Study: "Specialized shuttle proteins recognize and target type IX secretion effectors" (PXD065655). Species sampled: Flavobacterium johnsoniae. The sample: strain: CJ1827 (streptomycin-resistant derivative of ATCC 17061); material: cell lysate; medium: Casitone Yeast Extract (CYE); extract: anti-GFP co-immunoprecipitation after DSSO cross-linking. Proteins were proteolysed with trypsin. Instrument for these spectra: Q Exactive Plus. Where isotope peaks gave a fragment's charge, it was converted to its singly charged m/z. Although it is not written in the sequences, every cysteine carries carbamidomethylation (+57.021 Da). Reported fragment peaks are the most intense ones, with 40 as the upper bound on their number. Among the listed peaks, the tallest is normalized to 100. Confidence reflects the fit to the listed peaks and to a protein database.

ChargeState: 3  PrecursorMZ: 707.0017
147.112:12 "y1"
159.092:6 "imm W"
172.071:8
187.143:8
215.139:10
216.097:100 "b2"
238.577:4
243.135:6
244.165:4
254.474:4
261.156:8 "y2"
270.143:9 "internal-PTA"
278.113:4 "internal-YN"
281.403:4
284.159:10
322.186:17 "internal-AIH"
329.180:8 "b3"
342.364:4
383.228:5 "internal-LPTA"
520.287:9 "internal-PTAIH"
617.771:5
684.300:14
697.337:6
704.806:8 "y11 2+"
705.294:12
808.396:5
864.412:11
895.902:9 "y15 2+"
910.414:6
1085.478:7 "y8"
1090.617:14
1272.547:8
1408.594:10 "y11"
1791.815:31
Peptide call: TNLPTAIHADVDWNM[Oxidation]YNK
Estimated probability: 90%
Modifications: oxidation on M15
Source protein: Thrombospondin type 3 repeat-containing protein (SAMN05444388_10561, A0A1M5NM96)
Location: 343-360